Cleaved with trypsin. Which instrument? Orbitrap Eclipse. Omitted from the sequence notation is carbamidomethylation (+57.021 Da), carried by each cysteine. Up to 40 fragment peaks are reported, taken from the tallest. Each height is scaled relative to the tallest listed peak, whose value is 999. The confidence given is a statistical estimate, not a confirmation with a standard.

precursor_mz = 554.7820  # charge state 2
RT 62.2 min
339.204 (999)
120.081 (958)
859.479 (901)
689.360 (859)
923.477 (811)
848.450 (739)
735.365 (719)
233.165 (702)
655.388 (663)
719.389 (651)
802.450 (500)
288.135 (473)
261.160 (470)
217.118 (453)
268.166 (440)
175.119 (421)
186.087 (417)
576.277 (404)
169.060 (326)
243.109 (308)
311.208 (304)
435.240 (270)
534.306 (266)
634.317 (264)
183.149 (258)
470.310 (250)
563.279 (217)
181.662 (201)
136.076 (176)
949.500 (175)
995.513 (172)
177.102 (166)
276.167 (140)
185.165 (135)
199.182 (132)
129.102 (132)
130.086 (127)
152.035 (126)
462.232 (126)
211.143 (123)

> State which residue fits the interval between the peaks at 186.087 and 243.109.
Gap of 57.022 observed, consistent with residue mass 57.021 for glycine (G).

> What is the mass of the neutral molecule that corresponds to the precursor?
1107.549 Da, the result of (m/z minus 1.00728) times 2.

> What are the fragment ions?
| m/z | ion |
|---|---|
| 175.12 | y1 +R |
| 435.24 | y3 +LM(ox) |
| 534.31 | y4 +V |
| 719.39 | y6 +GQ |
| 923.48 | y8 +GF |
| 186.09 | b2 +GQ |
| 243.11 | b3 +G |
| 470.31 | y4-CH4SO |
| 655.39 | y6-CH4SO |
| 859.48 | y8-CH4SO |
| 169.06 | b2-NH3 |
| 120.08 | imm(F) |

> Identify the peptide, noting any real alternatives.
GQGFGQVLM(ox)R
Reliability: 0.99
Apparently also in the isolation window: IFLTASAETR, 2+, precursor 554.80. Ions: b2 261.16, y2 276.17, y5 563.28, y6 634.32, y7 735.37, y8 848.45, y9 995.51